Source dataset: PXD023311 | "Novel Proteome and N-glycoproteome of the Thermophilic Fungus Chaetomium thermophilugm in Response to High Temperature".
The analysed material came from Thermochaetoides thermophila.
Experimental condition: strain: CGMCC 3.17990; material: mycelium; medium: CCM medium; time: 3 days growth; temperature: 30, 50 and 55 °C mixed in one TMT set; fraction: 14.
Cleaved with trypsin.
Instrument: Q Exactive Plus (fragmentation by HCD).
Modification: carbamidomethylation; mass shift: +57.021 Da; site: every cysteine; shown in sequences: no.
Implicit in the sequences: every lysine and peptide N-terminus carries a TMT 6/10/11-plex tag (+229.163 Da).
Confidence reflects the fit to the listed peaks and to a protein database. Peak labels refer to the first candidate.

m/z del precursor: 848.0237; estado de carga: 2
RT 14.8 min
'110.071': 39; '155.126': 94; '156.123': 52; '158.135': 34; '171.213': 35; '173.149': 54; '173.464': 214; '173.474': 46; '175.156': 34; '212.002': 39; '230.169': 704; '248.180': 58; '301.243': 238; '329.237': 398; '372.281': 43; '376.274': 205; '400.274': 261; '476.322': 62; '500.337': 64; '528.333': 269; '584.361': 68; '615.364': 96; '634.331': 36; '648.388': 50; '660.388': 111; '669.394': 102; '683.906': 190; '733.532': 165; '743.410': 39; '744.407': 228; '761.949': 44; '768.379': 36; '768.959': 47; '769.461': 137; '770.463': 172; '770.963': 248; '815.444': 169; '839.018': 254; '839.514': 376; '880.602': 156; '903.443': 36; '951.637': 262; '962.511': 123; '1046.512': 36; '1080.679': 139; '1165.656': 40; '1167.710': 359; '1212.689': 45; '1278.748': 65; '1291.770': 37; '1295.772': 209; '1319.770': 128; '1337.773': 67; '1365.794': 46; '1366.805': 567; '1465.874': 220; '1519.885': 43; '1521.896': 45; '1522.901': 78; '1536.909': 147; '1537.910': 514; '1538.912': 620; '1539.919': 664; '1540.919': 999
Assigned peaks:
m/z 376.274: y1 +K
m/z 733.532: y2 +K
m/z 880.602: y3 +F
m/z 951.637: y4 +A
m/z 476.322: y4 2+
m/z 1080.679: y5 +E
m/z 1167.710: y6 +S
m/z 584.361: y6 2+
m/z 1295.772: y7 +Q
m/z 648.388: y7 2+
m/z 1366.805: y8 +A
m/z 683.906: y8 2+
m/z 329.237: b1 +V
m/z 400.274: b2 +A
m/z 528.333: b3 +Q
m/z 615.364: b4 +S
m/z 744.407: b5 +E
m/z 815.444: b6 +A
m/z 962.511: b7 +F
m/z 1319.770: b8 +K
m/z 660.388: b8 2+
m/z 1278.748: y7-NH3
m/z 301.243: a1
m/z 372.281: a2
m/z 500.337: a3
m/z 1291.770: a8
m/z 839.018: parent-H2O 2+
m/z 839.514: parent-NH3 2+
m/z 230.169: tag ion
Sequence: VAQSEAFKK (0.99)
Modifications: only the fixed ones; Explained intensity: 54%; Protein: Putative fatty acid binding protein (CTHT_0038410, G0S8K5); Protein's organism: Chaetomium thermophilum; Precursor neutral mass: 1694.033 Da; Order not shown by the fragments: none